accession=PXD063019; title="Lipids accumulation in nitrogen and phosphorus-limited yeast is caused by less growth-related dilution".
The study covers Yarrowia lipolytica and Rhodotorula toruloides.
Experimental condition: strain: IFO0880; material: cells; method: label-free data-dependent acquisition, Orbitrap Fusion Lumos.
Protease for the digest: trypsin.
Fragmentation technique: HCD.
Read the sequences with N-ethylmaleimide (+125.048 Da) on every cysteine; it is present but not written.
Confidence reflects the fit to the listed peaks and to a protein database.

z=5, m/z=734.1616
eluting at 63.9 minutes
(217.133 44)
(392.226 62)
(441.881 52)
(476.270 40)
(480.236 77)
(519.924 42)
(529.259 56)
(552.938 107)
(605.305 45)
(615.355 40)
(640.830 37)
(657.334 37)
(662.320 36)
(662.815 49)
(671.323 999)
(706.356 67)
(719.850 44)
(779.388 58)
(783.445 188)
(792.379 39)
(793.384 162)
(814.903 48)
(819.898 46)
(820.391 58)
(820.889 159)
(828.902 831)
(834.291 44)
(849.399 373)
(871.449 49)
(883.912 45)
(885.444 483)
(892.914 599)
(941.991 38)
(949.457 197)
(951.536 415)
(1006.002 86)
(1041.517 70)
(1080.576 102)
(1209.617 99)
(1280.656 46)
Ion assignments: 615.355 -> y5, 783.445 -> y7 +PA, 392.226 -> y7++, 951.536 -> y9 +PA, 476.270 -> y9++, 1080.576 -> y10 +E, 1209.617 -> y11 +E, 1280.656 -> y12 +A, 640.830 -> y12++, 706.356 -> y13++ +M, 792.379 -> y15++ +GD, 820.889 -> y16++ +G, 849.399 -> y17++ +G, 892.914 -> y18++ +S, 949.457 -> y19++ +L, 1006.002 -> y20++ +L, 1041.517 -> y21++ +A, 671.323 -> b12++, 719.850 -> b13++ +P, 480.236 -> b13+++, 793.384 -> b14++ +F, 529.259 -> b14+++, 828.902 -> b15++ +A, 552.938 -> b15+++, 885.444 -> b16++ +L, 941.991 -> b17++ +L, 657.334 -> b18+++ +S, 883.912 -> y18-H2O++, 662.320 -> b12-H2O++, 662.815 -> b12-NH3++, 819.898 -> b15-H2O++, 820.391 -> b15-NH3++
Proposed peptides:
* KQEESRPSTPSNPFALLSGGGDMAEEPAPASQRPK - strong, 90%
Chemical formula: C155H248N46O55S; Theoretical neutral mass: 3665.7744 Da; Explained intensity: 94%; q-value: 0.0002; Precursor neutral mass: 3665.772 Da; Order taken from the database: K1-N12, G21-D22, P27-A28, P29-A30, S31-K35